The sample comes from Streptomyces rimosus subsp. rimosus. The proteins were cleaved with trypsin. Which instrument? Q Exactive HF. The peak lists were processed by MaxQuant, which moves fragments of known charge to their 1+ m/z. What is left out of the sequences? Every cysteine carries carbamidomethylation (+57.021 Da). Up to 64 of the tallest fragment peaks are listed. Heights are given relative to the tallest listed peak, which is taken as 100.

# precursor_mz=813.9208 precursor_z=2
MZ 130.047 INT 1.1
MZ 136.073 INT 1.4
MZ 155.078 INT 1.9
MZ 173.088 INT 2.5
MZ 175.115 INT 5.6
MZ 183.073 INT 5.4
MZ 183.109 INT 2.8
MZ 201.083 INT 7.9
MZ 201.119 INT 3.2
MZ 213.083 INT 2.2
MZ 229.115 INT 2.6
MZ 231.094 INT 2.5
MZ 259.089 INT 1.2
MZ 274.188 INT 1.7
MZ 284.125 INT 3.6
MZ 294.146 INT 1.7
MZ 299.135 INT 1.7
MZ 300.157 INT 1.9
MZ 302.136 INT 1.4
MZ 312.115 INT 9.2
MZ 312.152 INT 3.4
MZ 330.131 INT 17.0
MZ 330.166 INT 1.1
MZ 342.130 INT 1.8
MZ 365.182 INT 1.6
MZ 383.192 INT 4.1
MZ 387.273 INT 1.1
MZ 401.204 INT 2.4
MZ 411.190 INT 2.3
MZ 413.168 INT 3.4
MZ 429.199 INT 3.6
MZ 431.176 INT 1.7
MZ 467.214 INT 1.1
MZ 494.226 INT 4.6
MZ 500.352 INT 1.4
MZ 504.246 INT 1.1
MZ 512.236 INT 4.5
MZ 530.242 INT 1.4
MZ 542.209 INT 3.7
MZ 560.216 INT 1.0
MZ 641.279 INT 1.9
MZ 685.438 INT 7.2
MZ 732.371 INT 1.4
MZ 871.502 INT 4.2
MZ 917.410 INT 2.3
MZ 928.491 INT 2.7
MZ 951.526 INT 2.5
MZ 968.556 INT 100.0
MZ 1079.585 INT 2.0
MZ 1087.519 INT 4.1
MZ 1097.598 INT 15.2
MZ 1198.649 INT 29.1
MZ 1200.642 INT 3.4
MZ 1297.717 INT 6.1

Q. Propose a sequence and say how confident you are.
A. EAEVTEPGEGQLLVR, probability 0.99

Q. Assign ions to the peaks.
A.
274.188,y2
387.273,y3
500.352,y4
685.438,y6
871.502,y8
968.556,y9
1097.598,y10
1198.649,y11
1297.717,y12
330.131,b3
429.199,b4
530.242,b5
951.526,y9-NH3
1079.585,y10-H2O
411.190,b4-H2O
512.236,b5-H2O
641.279,b6-H2O
302.136,a3
401.204,a4
284.125,internal EPG
300.157,internal AEV
330.166,internal EVT
413.168,internal EPGE